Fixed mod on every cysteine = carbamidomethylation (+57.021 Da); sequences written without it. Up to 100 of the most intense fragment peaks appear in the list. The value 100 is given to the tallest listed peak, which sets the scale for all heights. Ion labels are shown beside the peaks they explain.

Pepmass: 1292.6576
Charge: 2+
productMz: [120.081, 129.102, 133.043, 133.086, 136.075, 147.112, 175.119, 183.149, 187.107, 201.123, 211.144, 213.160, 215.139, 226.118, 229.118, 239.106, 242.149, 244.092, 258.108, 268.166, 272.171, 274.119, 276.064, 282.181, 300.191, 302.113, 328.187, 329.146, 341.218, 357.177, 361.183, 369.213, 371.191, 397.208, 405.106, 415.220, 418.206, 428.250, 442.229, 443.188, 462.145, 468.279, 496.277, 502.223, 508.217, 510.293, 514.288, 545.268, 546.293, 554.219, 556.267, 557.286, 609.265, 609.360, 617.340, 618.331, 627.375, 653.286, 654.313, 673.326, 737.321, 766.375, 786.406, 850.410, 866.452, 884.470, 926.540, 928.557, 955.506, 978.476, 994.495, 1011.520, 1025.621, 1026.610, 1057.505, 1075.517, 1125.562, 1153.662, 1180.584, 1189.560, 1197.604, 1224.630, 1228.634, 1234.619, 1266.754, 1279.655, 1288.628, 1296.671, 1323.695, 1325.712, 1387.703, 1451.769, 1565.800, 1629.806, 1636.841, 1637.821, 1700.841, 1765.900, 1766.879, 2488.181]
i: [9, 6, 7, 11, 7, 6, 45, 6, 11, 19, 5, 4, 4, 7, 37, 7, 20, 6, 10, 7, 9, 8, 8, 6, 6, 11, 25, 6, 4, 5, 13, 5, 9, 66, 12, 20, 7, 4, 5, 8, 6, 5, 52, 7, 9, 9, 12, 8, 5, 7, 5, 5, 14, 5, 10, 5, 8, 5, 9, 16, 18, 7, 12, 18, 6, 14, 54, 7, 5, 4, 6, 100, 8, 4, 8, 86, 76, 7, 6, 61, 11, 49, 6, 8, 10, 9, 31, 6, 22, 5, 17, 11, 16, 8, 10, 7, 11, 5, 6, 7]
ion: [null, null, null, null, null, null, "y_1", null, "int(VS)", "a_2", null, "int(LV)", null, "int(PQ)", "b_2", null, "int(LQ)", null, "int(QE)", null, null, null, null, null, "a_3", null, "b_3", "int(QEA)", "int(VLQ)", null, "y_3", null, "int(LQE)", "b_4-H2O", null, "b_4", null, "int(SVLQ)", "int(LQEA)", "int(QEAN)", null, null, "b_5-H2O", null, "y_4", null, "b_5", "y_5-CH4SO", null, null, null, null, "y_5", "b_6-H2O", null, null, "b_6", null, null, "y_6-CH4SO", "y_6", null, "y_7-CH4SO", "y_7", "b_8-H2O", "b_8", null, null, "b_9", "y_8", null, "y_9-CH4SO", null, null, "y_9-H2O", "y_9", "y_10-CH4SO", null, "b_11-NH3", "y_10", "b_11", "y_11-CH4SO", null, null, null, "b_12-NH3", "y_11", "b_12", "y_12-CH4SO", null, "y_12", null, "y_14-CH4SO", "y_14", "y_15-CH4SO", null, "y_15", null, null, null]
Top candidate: DLVSVLQEANQVVNPQLQTM(ox)ADR
Estimated confidence: very high
Next best: none found
Elemental formula: C108H182N32O39S
Calculated monoisotopic mass: 2583.2963 Da
Share of listed intensity explained: 73%
Cleavages seen: 18 of 22
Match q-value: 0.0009
Neutral mass: 2583.301 Da

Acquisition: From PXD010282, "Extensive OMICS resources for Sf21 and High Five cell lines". Species listed for the study: Spodoptera frugiperda and Trichoplusia ni. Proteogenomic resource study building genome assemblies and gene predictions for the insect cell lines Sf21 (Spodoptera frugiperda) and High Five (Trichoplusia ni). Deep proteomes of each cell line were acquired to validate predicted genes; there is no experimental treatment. Sample details: strain: Sf21; material: cells; extract: tryptic peptides, high pH reversed-phase prefractionated; method: MaxQuant Andromeda peak list, HCD FTMS. Proteolysis: trypsin. Fragment peaks have been charge-reduced to 1+ wherever their charge could be determined.